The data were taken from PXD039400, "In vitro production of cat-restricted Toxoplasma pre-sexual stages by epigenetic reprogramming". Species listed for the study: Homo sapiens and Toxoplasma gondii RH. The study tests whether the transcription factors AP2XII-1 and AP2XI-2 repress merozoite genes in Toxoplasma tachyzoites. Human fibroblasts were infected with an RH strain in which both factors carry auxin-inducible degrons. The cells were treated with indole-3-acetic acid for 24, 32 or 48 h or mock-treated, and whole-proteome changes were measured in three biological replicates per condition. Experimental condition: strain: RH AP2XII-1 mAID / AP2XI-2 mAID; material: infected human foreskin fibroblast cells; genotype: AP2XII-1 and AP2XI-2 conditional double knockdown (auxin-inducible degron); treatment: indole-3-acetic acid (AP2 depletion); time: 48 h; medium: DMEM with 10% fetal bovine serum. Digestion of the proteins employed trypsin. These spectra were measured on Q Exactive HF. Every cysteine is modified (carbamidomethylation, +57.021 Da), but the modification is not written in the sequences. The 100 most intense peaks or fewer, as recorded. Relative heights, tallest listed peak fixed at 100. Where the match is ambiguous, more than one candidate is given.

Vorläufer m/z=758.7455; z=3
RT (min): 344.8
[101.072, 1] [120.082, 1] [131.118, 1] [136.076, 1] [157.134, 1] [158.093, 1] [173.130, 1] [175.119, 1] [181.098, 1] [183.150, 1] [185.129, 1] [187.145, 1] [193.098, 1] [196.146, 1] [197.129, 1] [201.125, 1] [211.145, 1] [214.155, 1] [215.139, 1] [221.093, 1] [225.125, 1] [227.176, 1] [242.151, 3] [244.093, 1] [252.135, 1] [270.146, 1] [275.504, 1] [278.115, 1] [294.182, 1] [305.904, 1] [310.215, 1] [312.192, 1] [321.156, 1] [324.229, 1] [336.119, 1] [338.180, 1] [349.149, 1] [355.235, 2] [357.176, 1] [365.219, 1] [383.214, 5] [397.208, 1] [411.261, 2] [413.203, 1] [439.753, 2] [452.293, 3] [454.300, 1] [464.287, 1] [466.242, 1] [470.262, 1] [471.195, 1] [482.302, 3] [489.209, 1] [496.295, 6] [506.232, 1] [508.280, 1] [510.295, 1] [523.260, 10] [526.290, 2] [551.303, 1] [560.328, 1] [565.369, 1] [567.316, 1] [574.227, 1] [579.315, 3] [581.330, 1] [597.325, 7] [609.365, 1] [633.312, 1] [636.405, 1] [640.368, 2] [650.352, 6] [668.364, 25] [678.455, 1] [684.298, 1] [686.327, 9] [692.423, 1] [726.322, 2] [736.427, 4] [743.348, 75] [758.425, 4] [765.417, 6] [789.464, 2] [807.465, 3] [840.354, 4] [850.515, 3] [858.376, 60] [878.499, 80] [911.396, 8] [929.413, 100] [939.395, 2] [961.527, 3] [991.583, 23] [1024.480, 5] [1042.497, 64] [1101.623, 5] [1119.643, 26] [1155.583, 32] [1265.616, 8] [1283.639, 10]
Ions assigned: 175.12 y1 +R | 338.18 y2 +Y | 466.24 y3 +Q | 523.26 y4 +G | 686.33 y5 +Y | 743.35 y6 +G | 858.38 y7 +D | 929.41 y8 +A | 1042.50 y9 +L | 1155.58 y10 +L | 1283.64 y11 +Q | 270.15 b3 +APT | 482.30 b5 +IV | 597.33 b6 +D | 668.36 b7 +A | 765.42 b8 +P | 878.50 b9 +L | 991.58 b10 +I | 1119.64 b11 +Q | 158.09 y1-NH3 | 321.16 y2-NH3 | 506.23 y4-NH3 | 726.32 y6-NH3 | 911.40 y8-H2O | 1024.48 y9-H2O | 633.31 y11-H2O^2 | 252.14 b3-H2O | 365.22 b4-H2O | 464.29 b5-H2O | 579.32 b6-H2O | 650.35 b7-H2O | 1101.62 b11-H2O | 242.15 a3 | 454.30 a5 | 640.37 a7 | 157.13 int. LA-CO | 183.15 int. PL-CO | 185.13 int. LA | 187.15 int. TI-CO | 193.10 int. GY-CO | 197.13 int. TI-H2O | 211.15 int. PL | 215.14 int. TI | 221.09 int. GY | 227.18 int. LI | 244.09 int. ADG | 278.12 int. GYG | 294.18 int. PTI-H2O | 312.19 int. PTI | 324.23 int. PLI | 336.12 int. DGY | 349.15 int. YGQ | 355.24 int. LIQ | 357.18 int. LADG | 397.21 int. DAPL | 411.26 int. PTIV | 526.29 int. PTIVD | 565.37 int. PLIQL | 678.46 int. PLIQLL | 101.07 immonium Q | 136.08 immonium Y
Top candidate: APTIVDAPLIQLLADGYGQYR
Certainty: near certain, 98%
Could also be: none
Chemical formula: C104H164N26O31
Calculated mass: 2273.2056 Da
Precursor error: +4.0 ppm
Explained intensity: 90%
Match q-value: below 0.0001
Protein: Elongation of fatty acids protein (BN1205_102470, B9QJA7)
Position in protein: 2-22
Neutral mass: 2273.215 Da